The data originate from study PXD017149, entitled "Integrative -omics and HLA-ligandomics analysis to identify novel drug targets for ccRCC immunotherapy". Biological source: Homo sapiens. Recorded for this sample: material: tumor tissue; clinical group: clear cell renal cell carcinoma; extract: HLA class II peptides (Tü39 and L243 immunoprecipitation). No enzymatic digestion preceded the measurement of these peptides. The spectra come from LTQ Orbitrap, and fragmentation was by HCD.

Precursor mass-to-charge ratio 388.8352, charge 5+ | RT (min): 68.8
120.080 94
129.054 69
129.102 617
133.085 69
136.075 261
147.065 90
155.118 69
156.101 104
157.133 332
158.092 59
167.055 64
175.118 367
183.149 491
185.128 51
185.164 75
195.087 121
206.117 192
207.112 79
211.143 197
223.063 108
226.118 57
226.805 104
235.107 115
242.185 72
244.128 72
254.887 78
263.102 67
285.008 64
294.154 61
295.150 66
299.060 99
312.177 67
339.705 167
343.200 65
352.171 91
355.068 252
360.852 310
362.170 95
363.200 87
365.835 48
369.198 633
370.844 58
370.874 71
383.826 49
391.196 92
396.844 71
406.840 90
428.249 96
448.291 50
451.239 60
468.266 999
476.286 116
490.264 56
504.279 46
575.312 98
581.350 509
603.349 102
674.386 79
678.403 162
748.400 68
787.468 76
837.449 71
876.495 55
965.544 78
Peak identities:
| m/z | ion |
|---|---|
| 468.266 | y4 |
| 369.198 | y3 |
| 581.350 | y5 |
| 183.149 | int(LP-28) |
| 175.118 | y1 |
| 157.133 | a2 |
| 136.075 | immonium Y |
| 211.143 | int(LP) |
| 206.117 | b4-17(2+) |
| 339.705 | y6(2+) |
| 678.403 | y6 |
| 195.087 | int(GH) |
| 476.286 | int(LKYA) |
| 235.107 | int(YA) |
| 226.805 | y6(3+) |
| 575.312 | b5 |
| 428.249 | b4 |
| 362.170 | int(DFV) |
| 120.080 | immonium F |
| 391.196 | int(KDF) |
| 352.171 | y3-17 |
| 363.200 | int(KYA) |
| 674.386 | b6 |
| 207.112 | int(YA-28) |
| 787.468 | b7 |
| 244.128 | int(KD) |
| 242.185 | int(IK) |
| 263.102 | int(DF) |
| 312.177 | y2 |
| 295.150 | y2-17 |
| 294.154 | int(VGH) |
| 451.239 | y4-17 |
| 158.092 | y1-17 |
| 490.264 | int(KDFV) |
| 185.128 | b2 |
| 504.279 | int(IKDF) |
Leading candidate: AIKDFVLKYALPLVGHR (very high, 99%)
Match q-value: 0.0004
Source protein: Protein disulfide-isomerase A4 (PDIA4, P13667)
Taxon: Homo sapiens
Precursor neutral mass: 1939.140 Da